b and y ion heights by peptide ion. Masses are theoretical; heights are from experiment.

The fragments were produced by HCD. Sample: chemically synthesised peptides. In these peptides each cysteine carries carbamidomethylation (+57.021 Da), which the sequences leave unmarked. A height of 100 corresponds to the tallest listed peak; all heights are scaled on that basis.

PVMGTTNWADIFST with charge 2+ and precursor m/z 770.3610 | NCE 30
120.066 13 <y1>
197.128 18 <b2>
207.098 37 <y2>
328.169 5 <b3>
354.166 10 <y3>
385.190 3 <b4>
486.238 12 <b5>
587.286 6 <b6>
701.329 25 <b7>
887.408 16 <b8>
958.445 7 <b9>
1073.472 100 <b10>
1186.556 22 <b11>
1333.625 3 <b12>

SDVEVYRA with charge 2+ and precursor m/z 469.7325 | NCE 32
203.066 29 <b2>
246.156 4 <y2>
302.135 9 <b3>
409.219 24 <y3>
431.177 3 <b4>
508.288 66 <y4>
637.330 100 <y5>
736.399 37 <y6>
851.426 6 <y7>

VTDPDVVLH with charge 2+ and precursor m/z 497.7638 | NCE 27
156.077 20 <y1>
201.123 40 <b2>
269.161 19 <y2>
316.150 13 <b3>
340.192 45 <y6^2>
368.229 13 <y3>
397.706 17 <y7^2>
448.230 2 <y8^2>
467.298 8 <y4>
528.230 2 <b5>
582.325 10 <y5>
627.298 4 <b6>
679.377 100 <y6>
794.404 69 <y7>
895.452 32 <y8>

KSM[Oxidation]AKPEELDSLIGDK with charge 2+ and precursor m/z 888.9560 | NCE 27
319.161 27 <y3>
432.245 13 <y4>
434.207 13 <b4>
562.302 40 <b5>
632.361 27 <y6>
673.337 13 <b12^2>
729.879 7 <b13^2>
781.393 7 <y14^2>
815.903 20 <b15^2>
824.909 33 <y15^2>
1145.551 13 <b10>
1215.610 100 <y11>
1343.705 7 <y12>
1458.751 13 <b13>

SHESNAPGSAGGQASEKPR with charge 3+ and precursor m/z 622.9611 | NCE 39
175.119 10 <y1>
225.098 84 <b2>
272.172 26 <y2>
308.674 7 <y5^2>
354.141 31 <b3>
400.267 29 <y3>
465.244 8 <y9^2>
529.309 11 <y4>
555.216 8 <b5>
616.341 72 <y5>
621.315 28 <y13^2>
626.253 100 <b6>
687.378 66 <y6>
780.327 10 <b8>
815.437 9 <y7>
867.359 10 <b9>
872.458 27 <y8>
929.480 70 <y9>
1000.517 28 <y10>
1144.571 25 <y12>
1241.623 24 <y13>

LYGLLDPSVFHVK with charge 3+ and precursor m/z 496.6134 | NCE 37
147.113 12 <y1>
246.181 16 <y2>
265.658 1 <y4^2>
277.155 24 <b2>
334.176 65 <b3>
358.708 1 <y6^2>
383.240 48 <y3>
407.235 46 <y7^2>
447.260 9 <b4>
464.748 2 <y8^2>
530.309 43 <y4>
560.344 1 <b5>
629.377 24 <y5>
675.371 3 <b6>
716.409 43 <y6>
813.462 100 <y7>
928.489 22 <y8>
1041.573 8 <y9>